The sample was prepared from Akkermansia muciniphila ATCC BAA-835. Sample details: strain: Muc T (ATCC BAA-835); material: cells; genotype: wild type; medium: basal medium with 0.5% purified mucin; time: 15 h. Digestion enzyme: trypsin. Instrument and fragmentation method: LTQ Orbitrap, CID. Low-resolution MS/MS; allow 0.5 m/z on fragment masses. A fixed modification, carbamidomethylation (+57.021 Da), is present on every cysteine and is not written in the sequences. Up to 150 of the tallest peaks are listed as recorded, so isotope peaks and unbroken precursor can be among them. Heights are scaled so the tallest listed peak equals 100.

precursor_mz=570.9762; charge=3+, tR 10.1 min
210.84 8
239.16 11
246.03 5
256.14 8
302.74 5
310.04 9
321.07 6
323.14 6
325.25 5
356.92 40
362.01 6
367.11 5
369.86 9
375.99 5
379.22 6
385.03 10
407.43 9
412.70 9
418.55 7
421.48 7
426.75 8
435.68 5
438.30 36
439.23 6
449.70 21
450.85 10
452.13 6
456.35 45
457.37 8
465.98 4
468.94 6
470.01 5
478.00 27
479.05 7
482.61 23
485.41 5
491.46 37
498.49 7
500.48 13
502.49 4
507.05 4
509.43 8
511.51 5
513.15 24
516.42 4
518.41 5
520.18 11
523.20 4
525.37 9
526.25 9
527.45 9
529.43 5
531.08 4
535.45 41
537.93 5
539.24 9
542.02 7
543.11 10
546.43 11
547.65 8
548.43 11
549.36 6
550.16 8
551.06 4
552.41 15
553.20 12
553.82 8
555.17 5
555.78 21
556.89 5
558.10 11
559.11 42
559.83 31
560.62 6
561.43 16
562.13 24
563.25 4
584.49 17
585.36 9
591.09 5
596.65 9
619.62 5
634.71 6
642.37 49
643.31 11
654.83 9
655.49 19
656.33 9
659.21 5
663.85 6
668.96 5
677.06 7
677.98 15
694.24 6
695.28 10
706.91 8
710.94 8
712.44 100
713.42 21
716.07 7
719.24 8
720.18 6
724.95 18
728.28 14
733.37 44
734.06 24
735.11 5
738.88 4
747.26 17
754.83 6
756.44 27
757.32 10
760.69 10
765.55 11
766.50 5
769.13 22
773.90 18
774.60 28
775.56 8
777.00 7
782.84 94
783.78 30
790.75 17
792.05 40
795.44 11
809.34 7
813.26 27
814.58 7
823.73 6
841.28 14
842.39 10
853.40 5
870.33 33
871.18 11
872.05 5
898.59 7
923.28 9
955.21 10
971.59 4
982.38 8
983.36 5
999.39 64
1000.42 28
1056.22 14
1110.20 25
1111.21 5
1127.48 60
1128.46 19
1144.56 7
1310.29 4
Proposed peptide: VREQENGGEGAKPLVK
How sure: 99%
PTMs: none
Formula: C72H123N23O25
Explained intensity: 46%
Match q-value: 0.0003
Protein match: FtsX-like permease family protein (Amuc_0334, B2UMW7)
Stretches of unproven order: V1-R2, P13-L14
Matched peaks: 246.03 -> y2, 456.35 -> y4, 584.49 -> y5, 655.49 -> y6, 712.44 -> y7, 898.59 -> y9, 449.70 -> y9++, 535.45 -> y11++, 663.85 -> y13++, 256.14 -> b2, 385.03 -> b3, 513.15 -> b4, 642.37 -> b5, 756.44 -> b6, 813.26 -> b7, 407.43 -> b7++, 870.33 -> b8, 435.68 -> b8++, 999.39 -> b9, 500.48 -> b9++, 1127.48 -> b11, 733.37 -> b14++, 782.84 -> b15++, 438.30 -> y4-H2O, 239.16 -> b2-NH3, 795.44 -> b7-H2O, 491.46 -> b9-H2O++, 728.28 -> y14++ or a6, 457.37 -> y4 isotope, 585.36 -> y5 isotope, 643.31 -> b5 isotope, 656.33 -> y6 isotope, 713.42 -> y7 isotope, 757.32 -> b6 isotope, 871.18 -> b8 isotope, 1000.42 -> b9 isotope, 1128.46 -> b11 isotope